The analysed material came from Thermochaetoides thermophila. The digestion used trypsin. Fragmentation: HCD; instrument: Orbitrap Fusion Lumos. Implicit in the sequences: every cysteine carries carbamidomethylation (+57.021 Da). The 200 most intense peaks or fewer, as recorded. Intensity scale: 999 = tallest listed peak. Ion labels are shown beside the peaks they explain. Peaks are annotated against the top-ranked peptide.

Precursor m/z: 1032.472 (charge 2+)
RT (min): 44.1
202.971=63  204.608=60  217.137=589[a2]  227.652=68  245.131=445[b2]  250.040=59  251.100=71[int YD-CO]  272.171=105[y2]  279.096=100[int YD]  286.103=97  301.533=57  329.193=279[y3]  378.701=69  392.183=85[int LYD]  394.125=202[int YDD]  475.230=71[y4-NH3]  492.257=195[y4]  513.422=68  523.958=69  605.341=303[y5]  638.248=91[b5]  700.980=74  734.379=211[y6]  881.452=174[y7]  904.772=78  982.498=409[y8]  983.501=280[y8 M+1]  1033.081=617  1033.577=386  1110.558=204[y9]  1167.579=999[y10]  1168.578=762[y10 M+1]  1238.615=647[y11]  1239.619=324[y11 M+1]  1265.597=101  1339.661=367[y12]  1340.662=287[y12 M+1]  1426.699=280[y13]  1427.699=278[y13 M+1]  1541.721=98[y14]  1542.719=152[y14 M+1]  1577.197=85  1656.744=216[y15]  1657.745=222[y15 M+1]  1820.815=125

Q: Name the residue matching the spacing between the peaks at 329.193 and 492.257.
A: The gap amounts to 163.064; the matching residue is tyrosine (Y) at residue mass 163.063.

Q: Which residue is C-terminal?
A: R, arginine.

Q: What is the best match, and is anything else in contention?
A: MLYDDSTAGQTFELYGPR (confident)

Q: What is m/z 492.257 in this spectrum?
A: The peak at m/z 492.257 belongs to y4, i.e. the last 4 residues (YGPR), charge 1+.

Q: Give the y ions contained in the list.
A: y2, y3, y4, y5, y6, y7, y8, y9, y10, y11, y12, y13, y14 and y15.

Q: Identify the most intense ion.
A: The signal at m/z 1167.579 is annotated y10: the last 10 residues (GQTFELYGPR), charge 1+.

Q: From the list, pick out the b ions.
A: b2 and b5.